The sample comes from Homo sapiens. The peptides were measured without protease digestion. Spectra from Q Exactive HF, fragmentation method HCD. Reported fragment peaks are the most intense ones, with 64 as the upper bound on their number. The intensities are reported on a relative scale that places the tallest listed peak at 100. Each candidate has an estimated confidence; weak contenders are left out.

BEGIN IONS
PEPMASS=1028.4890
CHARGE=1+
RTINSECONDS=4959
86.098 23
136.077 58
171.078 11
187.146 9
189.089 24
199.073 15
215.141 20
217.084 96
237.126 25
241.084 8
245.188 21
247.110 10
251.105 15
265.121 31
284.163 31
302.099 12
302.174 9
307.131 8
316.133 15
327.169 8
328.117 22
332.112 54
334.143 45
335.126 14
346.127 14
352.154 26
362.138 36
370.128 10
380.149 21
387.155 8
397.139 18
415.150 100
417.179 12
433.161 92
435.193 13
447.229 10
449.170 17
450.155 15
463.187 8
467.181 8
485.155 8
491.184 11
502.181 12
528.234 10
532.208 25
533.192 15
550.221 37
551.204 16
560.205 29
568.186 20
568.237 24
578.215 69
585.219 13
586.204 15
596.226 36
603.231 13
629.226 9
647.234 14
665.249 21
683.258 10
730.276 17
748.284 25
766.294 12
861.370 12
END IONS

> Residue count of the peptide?
9 amino acid residues.

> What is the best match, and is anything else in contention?
SEDTYSTLL
Match probability: 0.99

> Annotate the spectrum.
86.098 imm L/I, 136.077 imm Y, 187.146 internal-TL-CO, 189.089 a2, 215.141 internal-TL, 217.084 b2, 237.126 internal-TY-CO, 245.188 y2, 247.110 internal-TY-H2O, 251.105 internal-YS, 265.121 internal-TY, 284.163 internal-STL-H2O, 302.174 internal-STL, 328.117 internal-EDT-H2O, 332.112 b3, 334.143 internal-TYS-H2O, 346.127 internal-EDT, 352.154 internal-TYS, 362.138 internal-DTY-H2O, 380.149 internal-DTY, 415.150 b4-H2O, 433.161 b4, 467.181 internal-DTYS, 568.237 a5, 578.215 b5-H2O, 596.226 b5, 665.249 b6-H2O, 683.258 b6, 766.294 b7-H2O

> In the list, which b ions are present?
b2, b3, b4, b5 and b6.

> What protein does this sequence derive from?
Protein FAM193A (FAM193A, P78312), residues 107 to 115.